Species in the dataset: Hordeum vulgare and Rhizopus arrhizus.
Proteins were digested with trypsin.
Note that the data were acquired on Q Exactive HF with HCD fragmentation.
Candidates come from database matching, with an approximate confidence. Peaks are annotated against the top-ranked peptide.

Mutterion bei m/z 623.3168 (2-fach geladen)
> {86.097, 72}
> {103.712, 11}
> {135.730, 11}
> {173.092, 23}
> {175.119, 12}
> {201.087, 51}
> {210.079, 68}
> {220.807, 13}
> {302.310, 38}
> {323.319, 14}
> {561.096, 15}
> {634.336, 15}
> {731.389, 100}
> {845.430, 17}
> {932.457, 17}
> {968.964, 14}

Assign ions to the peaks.
175.119 y_1 | 634.336 y_6 | 731.389 y_7 | 845.430 y_8 | 932.457 y_9 | 201.087 b_2 | 173.092 a_2 | 86.097 imm L/I

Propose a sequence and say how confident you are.
AEISNPPAYGAR
ID confidence: very strong, 99%

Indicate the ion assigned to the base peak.
m/z 731.389 is assigned as y_7, that is, the last 7 residues (PPAYGAR), charge 1+.

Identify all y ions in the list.
y1, y6, y7, y8 and y9.

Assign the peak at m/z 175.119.
The peak at m/z 175.119 is the ion y_1, which here means the last residue (R), charge 1+.